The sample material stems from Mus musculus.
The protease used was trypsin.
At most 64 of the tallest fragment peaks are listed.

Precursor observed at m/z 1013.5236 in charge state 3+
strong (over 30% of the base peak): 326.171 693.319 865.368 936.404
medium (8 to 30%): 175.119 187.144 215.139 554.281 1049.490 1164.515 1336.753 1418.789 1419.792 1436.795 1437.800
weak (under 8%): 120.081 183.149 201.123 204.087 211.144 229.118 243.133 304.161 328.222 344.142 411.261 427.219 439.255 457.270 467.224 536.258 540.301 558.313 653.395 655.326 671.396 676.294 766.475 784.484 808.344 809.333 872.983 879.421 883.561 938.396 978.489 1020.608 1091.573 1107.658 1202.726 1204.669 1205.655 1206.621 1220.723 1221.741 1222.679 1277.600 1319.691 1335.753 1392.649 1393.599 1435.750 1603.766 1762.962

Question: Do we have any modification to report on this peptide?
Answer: No.

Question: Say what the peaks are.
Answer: 175.119 (y1) | 183.149 (PL-CO internal) | 187.144 (a2) | 201.123 (SL internal) | 211.144 (PL internal) | 215.139 (b2) | 229.118 (LD internal) | 243.133 (LE internal) | 304.161 (y2) | 326.171 (PLD internal) | 328.222 (b3) | 427.219 (LDTP internal) | 439.255 (b4-H2O) | 457.270 (b4) | 467.224 (y3) | 540.301 (b5-H2O) | 554.281 (PLDID internal) | 558.313 (b5) | 671.396 (b6) | 676.294 (y5-NH3) | 693.319 (y5) | 766.475 (b7-H2O) | 784.484 (b7) | 808.344 (y6) | 865.368 (y7) | 936.404 (y8) | 1020.608 (b9) | 1049.490 (y9) | 1164.515 (y10) | 1220.723 (b11) | 1277.600 (y11) | 1335.753 (b12) | 1336.753 (b12 13C) | 1418.789 (b13-H2O) | 1419.792 (b13-H2O 13C) | 1436.795 (b13) | 1437.800 (b13 13C)

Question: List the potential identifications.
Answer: TLLETLLVHSLDTPLDIDIAGDPEYER - 99%

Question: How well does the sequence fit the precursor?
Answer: m/z calculated: 1013.5238. Resulting error: -0.2 ppm.